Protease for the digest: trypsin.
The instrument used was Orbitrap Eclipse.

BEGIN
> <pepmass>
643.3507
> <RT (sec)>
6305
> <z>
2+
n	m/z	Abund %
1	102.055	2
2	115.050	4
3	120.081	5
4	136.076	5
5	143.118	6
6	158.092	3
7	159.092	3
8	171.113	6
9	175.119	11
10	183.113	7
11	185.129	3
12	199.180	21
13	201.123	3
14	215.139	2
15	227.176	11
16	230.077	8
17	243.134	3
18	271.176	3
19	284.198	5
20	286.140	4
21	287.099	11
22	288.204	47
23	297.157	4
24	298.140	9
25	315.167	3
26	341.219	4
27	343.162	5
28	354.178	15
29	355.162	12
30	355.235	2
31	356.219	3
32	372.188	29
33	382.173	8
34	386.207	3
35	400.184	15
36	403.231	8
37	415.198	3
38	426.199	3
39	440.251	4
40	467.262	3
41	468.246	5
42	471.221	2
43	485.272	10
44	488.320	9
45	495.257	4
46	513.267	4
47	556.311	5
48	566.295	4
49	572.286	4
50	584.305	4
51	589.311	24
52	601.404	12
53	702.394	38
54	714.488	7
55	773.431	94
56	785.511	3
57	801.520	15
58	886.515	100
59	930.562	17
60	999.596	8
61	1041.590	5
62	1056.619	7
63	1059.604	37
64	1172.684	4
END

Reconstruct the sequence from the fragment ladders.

Precursor (2+) at m/z 643.3507: neutral mass 1284.687 Da.

The y series goes from the C-terminus, and its starting value is water plus a proton (19.018):
y1 175.119: +156.101 = R
y2 288.204: +113.085 = L/I
y3 403.231: +115.027 = D
y4 589.311: +186.080 = W
y5 702.394: +113.083 = L/I
y6 773.431: +71.037 = A
y7 886.515: +113.084 = L/I
y8 999.596: +113.081 = L/I
y9 1056.619: +57.023 = G
Final y -> MH+: 229.08 = a gap, perhaps D + N

Beginning at a proton (1.007), read the b ions from the N-terminus:
b? 115.050: +114.043 = tentatively N, or G + G
b? 230.077: +115.027 = D
b? 287.099: +57.022 = G
b? 400.184: +113.085 = L/I
b? 513.267: +113.083 = L/I
b? 584.305: +71.038 = A

The steps fix (114.043 Da)DGLLALWDLR, where a mass stands for residues that they leave open. Each L may be isoleucine.

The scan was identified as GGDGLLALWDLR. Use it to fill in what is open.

GG accounts for the 114.043 gap (calc. 114.043).
Peptide mass: 1284.683 Da (calculated).

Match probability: 99%
Fragment ions: 115.05 -> b2; 143.12 -> GL-CO internal; 158.09 -> y1-NH3; 159.09 -> imm W; 171.11 -> GL internal; 175.12 -> y1; 185.13 -> LA internal; 199.18 -> LL-CO internal; 227.18 -> LL internal; 230.08 -> b3; 271.18 -> y2-NH3; 284.20 -> GLL internal; 286.14 -> DGL internal; 287.10 -> b4; 288.20 -> y2; 343.16 -> GDGL internal; 355.24 -> GLLA internal; 372.19 -> a5; 382.17 -> b5-H2O; 386.21 -> y3-NH3; 400.18 -> b5; 403.23 -> y3; 415.20 -> LWD internal; 485.27 -> a6; 495.26 -> b6-H2O; 513.27 -> b6; 556.31 -> a7; 566.30 -> b7-H2O; 572.29 -> y4-NH3; 584.31 -> b7; 589.31 -> y4; 702.39 -> y5; 773.43 -> y6; 886.52 -> y7; 999.60 -> y8; 1056.62 -> y9